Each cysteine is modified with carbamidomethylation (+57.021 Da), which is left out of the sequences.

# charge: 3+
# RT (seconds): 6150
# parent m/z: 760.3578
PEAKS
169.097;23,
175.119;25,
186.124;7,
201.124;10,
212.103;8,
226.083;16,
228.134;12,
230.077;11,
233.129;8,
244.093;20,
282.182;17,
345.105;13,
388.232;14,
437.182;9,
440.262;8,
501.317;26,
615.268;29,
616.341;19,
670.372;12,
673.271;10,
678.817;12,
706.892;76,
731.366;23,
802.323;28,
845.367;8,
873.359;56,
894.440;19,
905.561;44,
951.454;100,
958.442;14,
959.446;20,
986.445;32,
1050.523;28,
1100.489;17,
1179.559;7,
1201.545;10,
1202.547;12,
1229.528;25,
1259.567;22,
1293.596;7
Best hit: REEEEEALNEVGYDDLGGVR - very high
Mods: none; Formula: C94H147N27O39; Monoisotopic mass: 2278.0349 Da; Intensity explained: 64%; Protein: Transitional endoplasmic reticulum ATPase homolog 2 (cdc-48.2, P54812); Residues: 196-215; Order taken from the database: R1-E5, G17-V19
Fragment annotation:
951.454,y9
873.359,b7
986.445,b8
615.268,b10++
802.323,b6
1050.523,y10
501.317,y5
1229.528,b10
175.119,y1
731.366,y7
244.093,internal-NE
616.341,y6
894.440,y8
1100.489,b9
226.083,internal-NE-H2O
958.442,a8
388.232,y4
228.134,internal-LN
673.271,b5
437.182,b7++
845.367,a7
1293.596,y12
1179.559,y11

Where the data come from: The study's record names Caenorhabditis elegans and Homo sapiens. Digestion protease: trypsin. Measured on Q Exactive HF (HCD).